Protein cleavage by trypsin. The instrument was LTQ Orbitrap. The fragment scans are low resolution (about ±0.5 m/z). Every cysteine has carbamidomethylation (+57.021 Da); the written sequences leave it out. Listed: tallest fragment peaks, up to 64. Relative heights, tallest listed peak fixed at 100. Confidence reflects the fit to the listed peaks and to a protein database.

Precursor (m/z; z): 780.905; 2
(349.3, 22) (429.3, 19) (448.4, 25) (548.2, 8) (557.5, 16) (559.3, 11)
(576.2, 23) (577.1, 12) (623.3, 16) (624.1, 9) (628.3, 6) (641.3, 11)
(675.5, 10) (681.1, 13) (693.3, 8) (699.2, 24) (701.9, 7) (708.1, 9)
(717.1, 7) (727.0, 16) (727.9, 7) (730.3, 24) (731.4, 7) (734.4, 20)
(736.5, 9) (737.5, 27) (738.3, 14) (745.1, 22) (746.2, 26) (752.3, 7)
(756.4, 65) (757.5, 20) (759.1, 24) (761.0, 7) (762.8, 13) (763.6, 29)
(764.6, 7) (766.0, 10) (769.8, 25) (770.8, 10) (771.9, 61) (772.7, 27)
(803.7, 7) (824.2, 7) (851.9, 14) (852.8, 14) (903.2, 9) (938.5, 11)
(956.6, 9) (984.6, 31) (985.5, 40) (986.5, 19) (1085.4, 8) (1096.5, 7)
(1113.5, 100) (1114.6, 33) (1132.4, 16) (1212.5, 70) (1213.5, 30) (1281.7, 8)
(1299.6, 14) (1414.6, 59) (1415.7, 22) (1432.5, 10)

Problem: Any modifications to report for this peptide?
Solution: No, none.

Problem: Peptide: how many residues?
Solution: Residue count: 14.

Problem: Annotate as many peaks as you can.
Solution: 349.3: y3, 429.3: b4, 448.4: y4, 548.2: a5, 559.3: b5-NH3 or y5-H2O, 576.2: b5, 701.9: y12^2, 708.1: b13^2, 756.4: b7-H2O, 757.5: b7-H2O+i, 771.9: parent-H2O^2, 984.6: b9, 985.5: y9, 986.5: y9+i, 1085.4: a10, 1096.5: b10-NH3, 1113.5: b10, 1114.6: b10+i, 1132.4: y10, 1212.5: b11, 1213.5: b11+i, 1281.7: b12-H2O, 1299.6: b12, 1414.6: b13, 1415.7: b13+i

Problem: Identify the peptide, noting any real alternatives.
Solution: ASNRFPTPLEVSDK
Match probability: 99%